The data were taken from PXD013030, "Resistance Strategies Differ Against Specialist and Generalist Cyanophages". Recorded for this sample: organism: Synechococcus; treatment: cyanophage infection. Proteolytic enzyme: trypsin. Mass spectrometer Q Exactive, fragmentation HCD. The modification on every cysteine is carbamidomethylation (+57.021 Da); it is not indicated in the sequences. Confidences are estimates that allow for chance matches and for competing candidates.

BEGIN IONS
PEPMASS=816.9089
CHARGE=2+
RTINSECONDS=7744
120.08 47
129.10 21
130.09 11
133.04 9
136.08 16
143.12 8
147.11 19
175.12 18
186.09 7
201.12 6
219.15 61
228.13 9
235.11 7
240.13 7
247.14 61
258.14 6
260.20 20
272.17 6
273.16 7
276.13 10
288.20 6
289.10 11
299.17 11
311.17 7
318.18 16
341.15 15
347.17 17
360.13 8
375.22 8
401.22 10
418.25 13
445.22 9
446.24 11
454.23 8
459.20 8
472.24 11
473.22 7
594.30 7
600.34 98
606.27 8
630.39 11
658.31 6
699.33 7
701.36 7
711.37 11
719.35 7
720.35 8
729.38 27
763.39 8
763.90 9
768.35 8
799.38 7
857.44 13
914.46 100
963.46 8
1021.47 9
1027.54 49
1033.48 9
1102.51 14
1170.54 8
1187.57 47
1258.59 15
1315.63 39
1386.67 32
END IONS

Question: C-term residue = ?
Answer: K, lysine.

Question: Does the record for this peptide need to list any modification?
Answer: No, none.

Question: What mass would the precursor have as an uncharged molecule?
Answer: M = (m/z − 1.00728) × 2 = 1631.803 Da.

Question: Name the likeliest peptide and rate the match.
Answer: VFAGACLGQEPQDLK
Assignment confidence: very high, 99%

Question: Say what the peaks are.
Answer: 120.08 = F immonium, 129.10 = y1-H2O, 130.09 = y1-NH3, 133.04 = C(cam) immonium, 147.11 = y1, 186.09 = internal-GQ, 219.15 = a2, 247.14 = b2, 260.20 = y2, 276.13 = internal-FAG, 289.10 = internal-GAC, 299.17 = internal-LGQ, 318.18 = b3, 341.15 = internal-PQD, 347.17 = internal-FAGA, 360.13 = internal-AGAC, 375.22 = y3, 418.25 = a5, 446.24 = b5, 454.23 = internal-PQDL, 459.20 = internal-CLGQ, 594.30 = y10 2+, 600.34 = y5, 606.27 = b6, 711.37 = y6-H2O, 719.35 = b7, 729.38 = y6, 857.44 = y7, 914.46 = y8, 1027.54 = y9, 1033.48 = b10, 1170.54 = y10-NH3, 1187.57 = y10, 1258.59 = b12, 1315.63 = y12, 1386.67 = y13

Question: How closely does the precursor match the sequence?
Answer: Referenced to the computed m/z of 816.9061, the error is +3.4 ppm.

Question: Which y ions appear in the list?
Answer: y1, y2, y3, y5, y6, y7, y8, y9, y10, y12 and y13.

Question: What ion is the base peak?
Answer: For m/z 914.46, the assignment is y8: the last 8 residues (GQEPQDLK), charge 1+.

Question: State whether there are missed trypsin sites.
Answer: No missed cleavages.